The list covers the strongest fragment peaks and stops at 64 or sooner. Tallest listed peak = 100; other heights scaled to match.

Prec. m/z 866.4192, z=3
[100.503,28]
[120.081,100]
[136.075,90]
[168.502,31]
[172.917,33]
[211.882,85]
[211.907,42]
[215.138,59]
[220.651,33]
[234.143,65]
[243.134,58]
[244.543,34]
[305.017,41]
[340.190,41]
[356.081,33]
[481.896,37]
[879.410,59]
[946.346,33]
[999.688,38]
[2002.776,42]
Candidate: LEEGDVPLEQAINYFQEGM[Oxidation]ALSK (0.60)
Fragment matches: 234.143 y2 | 879.410 y8 | 243.134 b2 | 215.138 a2 | 340.190 internal-PLE | 120.081 imm(F) | 136.075 imm(Y)

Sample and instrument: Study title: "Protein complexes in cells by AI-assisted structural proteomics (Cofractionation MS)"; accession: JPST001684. The origin of the sample is Bacillus subtilis subsp. subtilis str. 168. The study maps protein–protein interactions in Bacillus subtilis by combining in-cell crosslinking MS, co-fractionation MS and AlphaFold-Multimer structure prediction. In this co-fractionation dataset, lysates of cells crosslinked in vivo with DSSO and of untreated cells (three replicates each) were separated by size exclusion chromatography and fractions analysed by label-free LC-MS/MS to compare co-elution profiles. Conditions of this sample: strain: 168. Proteins were cut into peptides with trypsin. The spectra were recorded on Q Exactive.